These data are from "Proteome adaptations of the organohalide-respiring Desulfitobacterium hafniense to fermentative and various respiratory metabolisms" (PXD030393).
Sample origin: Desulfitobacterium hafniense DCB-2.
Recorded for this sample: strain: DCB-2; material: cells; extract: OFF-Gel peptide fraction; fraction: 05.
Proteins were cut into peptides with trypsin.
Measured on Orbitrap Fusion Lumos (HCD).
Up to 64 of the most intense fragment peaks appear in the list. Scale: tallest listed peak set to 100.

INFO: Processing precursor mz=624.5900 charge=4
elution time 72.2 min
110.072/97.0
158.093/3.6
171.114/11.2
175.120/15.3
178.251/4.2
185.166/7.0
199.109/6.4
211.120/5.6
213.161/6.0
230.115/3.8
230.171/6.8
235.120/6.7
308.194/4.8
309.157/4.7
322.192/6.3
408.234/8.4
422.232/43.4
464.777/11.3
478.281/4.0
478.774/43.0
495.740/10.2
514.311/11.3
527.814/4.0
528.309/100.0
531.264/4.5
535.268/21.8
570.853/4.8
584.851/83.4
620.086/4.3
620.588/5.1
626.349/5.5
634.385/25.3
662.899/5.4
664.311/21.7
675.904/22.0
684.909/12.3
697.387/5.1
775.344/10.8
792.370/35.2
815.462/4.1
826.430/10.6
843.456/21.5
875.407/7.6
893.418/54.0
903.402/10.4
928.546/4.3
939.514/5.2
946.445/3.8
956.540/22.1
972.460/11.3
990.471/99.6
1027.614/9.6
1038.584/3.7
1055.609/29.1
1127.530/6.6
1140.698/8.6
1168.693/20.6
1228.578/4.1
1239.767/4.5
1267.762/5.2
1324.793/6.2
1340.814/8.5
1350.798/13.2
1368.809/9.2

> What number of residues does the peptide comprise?
19 residues.

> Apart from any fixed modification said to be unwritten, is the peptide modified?
Yes, it is modified: a TMT 6/10/11-plex tag on the N-terminus and carbamidomethylation on C17.

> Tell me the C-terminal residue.
Arginine, i.e. R.

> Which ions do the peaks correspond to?
110.072 (Imm-H) | 158.093 (y1-NH3) | 171.114 (internal PT-CO) | 175.120 (y1) | 185.166 (internal IV-CO) | 199.109 (internal PT) | 213.161 (internal IV) | 230.115 (internal TQ) | 230.171 (cleaved tag) | 235.120 (internal HP) | 322.192 (b3++) | 422.232 (b5++) | 478.774 (b6++) | 495.740 (y8++) | 528.309 (b7++) | 535.268 (y4) | 584.851 (b8++) | 620.086 (precursor-H2O++++) | 626.349 (b3-NH3) | 634.385 (b9++) | 664.311 (y5) | 675.904 (b10-H2O++) | 684.909 (b10++) | 697.387 (b4-NH3) | 775.344 (y6-NH3) | 792.370 (y6) | 815.462 (a5) | 826.430 (b5-NH3) | 843.456 (b5) | 875.407 (y7-H2O) | 893.418 (y7) | 928.546 (a6) | 939.514 (b6-NH3) | 956.540 (b6) | 972.460 (y8-H2O) | 990.471 (y8) | 1027.614 (a7) | 1038.584 (b7-NH3) | 1055.609 (b7) | 1127.530 (y9) | 1140.698 (a8) | 1168.693 (b8) | 1228.578 (y10) | 1239.767 (a9) | 1267.762 (b9) | 1340.814 (a10) | 1350.798 (b10-H2O) | 1368.809 (b10)

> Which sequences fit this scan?
(+229.16)-RQEAEIVLVTHPTQESC(+57.02)LR (prob. 99%)

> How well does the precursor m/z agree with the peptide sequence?
The error is +5.8 ppm relative to the theoretical m/z of 624.5864.

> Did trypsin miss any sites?
Number missed: 1, directly after R1.

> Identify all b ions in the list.
b3, b5, b6, b7, b8, b9 and b10.

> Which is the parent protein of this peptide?
Homoserine dehydrogenase (Dhaf_2479, B8FU93), residues 385 to 403.